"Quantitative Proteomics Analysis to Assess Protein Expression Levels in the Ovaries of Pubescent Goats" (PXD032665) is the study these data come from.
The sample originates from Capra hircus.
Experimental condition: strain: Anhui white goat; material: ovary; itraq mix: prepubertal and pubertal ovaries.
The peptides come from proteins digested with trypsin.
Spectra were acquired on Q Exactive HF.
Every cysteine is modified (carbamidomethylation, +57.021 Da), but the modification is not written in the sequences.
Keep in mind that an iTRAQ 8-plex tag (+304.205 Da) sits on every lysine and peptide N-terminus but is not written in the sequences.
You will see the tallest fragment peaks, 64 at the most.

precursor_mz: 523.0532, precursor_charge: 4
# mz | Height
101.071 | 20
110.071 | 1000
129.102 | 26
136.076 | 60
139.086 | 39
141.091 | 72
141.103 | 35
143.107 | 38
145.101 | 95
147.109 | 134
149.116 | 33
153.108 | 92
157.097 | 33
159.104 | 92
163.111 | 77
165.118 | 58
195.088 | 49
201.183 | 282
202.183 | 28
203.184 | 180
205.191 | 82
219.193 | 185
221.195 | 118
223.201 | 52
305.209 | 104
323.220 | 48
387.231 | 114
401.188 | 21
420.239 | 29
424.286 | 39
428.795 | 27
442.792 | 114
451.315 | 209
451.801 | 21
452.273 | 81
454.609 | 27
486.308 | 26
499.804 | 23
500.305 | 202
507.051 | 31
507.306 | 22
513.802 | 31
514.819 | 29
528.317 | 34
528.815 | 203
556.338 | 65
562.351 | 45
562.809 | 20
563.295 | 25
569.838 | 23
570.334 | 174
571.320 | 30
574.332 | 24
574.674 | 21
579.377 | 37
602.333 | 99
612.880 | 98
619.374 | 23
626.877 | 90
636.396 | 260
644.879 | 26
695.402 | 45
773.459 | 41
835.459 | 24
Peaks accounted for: y1 +K (451.315); y2 +Q (579.377); y3 +G (636.396); y4 +H (773.459); y4^2+ (387.231); b1 +F (452.273); b2^2+ +K (442.792); b3^2+ +N[Deamidated] (500.305); b4^2+ +G (528.815); b5^2+ +M[Oxidation] (602.333); y2-NH3 (562.351); y3-NH3 (619.374); a1 (424.286); parent-CH4SO^4+ (507.051); internal HG (195.088); Q immonium (101.071); H immonium (110.071); intact tag (305.209); parent-CH4SO^4+ isotope (507.306)
Top hit: FKN[Deamidated]GM[Oxidation]LHGQK (98%)
Modifications: deamidation on N3 and oxidation on M5 | Chemical formula: C72[13C]21H153N24[15N]3O24S | Intensity explained: 49% | Backbone bonds with an ion: 9 of 9 | Source protein: Beta-2-glycoprotein 1 (APOH, A0A452FXZ3) | Position in protein: 296-305 | Stretches of unproven order: none